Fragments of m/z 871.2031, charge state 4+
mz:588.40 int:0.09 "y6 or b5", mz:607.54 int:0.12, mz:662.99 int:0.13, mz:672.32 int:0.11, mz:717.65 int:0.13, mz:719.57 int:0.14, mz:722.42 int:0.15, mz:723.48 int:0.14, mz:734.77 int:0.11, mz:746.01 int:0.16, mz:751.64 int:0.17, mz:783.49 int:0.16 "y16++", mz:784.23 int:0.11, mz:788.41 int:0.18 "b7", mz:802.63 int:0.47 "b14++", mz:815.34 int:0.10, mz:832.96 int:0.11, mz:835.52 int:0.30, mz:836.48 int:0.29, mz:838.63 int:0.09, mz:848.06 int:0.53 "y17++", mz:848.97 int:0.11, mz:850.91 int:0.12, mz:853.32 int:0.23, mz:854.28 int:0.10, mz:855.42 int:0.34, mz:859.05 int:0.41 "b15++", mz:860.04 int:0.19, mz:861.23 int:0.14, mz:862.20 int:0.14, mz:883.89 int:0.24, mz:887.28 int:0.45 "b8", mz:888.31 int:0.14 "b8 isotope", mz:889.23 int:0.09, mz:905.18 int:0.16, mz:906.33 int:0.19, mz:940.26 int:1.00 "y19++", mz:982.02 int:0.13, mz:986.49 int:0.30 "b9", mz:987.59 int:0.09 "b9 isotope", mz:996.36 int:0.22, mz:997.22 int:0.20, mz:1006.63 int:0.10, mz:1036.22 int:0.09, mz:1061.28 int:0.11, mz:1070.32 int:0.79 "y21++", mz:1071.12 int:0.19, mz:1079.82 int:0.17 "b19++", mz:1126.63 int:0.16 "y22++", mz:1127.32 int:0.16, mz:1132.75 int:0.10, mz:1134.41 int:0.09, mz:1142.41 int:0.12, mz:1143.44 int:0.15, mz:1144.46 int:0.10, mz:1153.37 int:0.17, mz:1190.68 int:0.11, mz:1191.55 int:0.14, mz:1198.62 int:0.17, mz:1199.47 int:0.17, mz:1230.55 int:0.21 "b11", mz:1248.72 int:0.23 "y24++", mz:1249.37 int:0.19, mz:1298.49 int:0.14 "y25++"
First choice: M[+15.9949]LQQAEAVVDEIM[+15.9949]ILAEQLGGVISGEHGIGLTK
Certainty: firm
Competing matches: none close
Molecular formula: C150H253N39O51S2; Theoretical neutral mass: 3480.7844 Da; Bonds covered: 10 of 32; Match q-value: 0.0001; Observed mass: 3480.783 Da

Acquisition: Species in the dataset: Bathymodiolus thermophilus and Bathymodiolus azoricus. Conditions of this sample: material: gill tissue. The enzyme used for digestion was trypsin. The fragment scans are low resolution (about ±0.5 m/z).